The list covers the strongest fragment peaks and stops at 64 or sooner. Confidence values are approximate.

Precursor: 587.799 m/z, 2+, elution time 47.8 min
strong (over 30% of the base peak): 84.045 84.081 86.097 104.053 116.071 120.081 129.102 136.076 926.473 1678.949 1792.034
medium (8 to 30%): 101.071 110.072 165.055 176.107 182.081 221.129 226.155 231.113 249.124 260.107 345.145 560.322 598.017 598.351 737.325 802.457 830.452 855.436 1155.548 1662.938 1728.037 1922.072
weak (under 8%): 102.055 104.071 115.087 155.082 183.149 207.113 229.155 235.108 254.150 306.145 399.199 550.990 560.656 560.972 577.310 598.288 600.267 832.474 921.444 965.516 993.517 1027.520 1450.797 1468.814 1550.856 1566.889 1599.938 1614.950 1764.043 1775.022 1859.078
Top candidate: FTATRPGVYY [almost certain]
Calculated monoisotopic mass: 1173.5819 Da
Intensity explained: 24%
Cleavages seen: 6 of 9
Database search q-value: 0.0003
Protein: Cytochrome c oxidase subunit 2 (MT-CO2, P00403)
Residues: 184-193
Taxon: Homo sapiens
Measured neutral mass: 1173.583 Da
Order not fixed by the main ion series: T4-R5, P6-V8
Fragment matches: y(1) at 182.08; y(2) at 345.15; y(5) at 598.29; y(7) at 855.44; y(8) at 926.47; y(9) at 1027.52; b(2) at 249.12; b(5) at 577.31; b(8) at 830.45; b(9) at 993.52; b(2)-H2O at 231.11; a(2) at 221.13; a(8) at 802.46; a(9) at 965.52; internal-PGV at 254.15; imm. F at 120.08; imm. Y at 136.08

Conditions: The study covers Homo sapiens and Human immunodeficiency virus 1. Sample details: strain: CD4.221-C*12:02; material: B lymphoblastoid cells; treatment: HIV-1 NL4-3 PolV472A infection; genotype: virus Pol V472A mutant; time: 3 days post infection; extract: HLA class I peptides (W6/32 immunoprecipitation); fraction: even fraction pool. Digestion enzyme: none used. Instrument: Q Exactive HF.